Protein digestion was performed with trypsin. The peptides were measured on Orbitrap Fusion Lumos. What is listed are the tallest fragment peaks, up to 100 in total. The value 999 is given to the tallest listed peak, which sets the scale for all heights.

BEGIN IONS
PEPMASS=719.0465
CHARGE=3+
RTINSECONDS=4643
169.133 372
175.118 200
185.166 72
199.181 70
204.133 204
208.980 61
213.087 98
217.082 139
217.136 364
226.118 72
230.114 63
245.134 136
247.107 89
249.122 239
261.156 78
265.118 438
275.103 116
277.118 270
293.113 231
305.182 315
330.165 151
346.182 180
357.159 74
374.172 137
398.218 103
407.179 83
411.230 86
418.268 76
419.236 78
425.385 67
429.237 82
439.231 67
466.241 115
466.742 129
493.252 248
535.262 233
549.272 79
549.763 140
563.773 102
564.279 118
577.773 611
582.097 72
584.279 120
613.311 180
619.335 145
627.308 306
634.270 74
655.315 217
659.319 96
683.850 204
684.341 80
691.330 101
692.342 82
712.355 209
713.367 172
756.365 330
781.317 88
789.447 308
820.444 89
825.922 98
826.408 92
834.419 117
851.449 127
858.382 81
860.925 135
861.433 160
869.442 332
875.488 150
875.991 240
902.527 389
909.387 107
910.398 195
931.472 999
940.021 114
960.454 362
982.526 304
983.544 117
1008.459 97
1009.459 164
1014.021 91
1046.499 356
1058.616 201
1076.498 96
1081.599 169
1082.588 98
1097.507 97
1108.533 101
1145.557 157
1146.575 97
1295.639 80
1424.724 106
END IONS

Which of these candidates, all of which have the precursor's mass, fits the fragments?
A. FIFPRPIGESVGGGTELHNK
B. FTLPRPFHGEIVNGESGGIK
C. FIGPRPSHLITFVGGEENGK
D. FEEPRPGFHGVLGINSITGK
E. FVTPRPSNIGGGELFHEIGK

D.

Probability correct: 99%
What each peak is:
ion	m/z
b10²⁺	577.773
y9	902.527
b8	960.454
b16²⁺	869.442
b6	756.365
y3	305.182
y8	789.447
b11²⁺	627.308
b2	277.118
y17²⁺ M+1	875.991
a2	249.122
b13²⁺	712.355
b12²⁺	683.850
y2	204.133
y11	1058.616
p-NH3³⁺	713.367
b16-NH3²⁺ M+1	861.433
b5²⁺	330.165
y17²⁺	875.488
y6	619.335
b16-NH3²⁺	860.925
y18²⁺	940.021
b15²⁺	825.922
b9	1097.507
b5	659.319
b9²⁺	549.272
y4	418.268
Probably co-isolated: LMETQEEDVVLLTAGEHNK [z=3] - b2 245.134, y2 261.156, b3 374.172, y5 584.279, y6 655.315, y9 982.526, y10 1081.599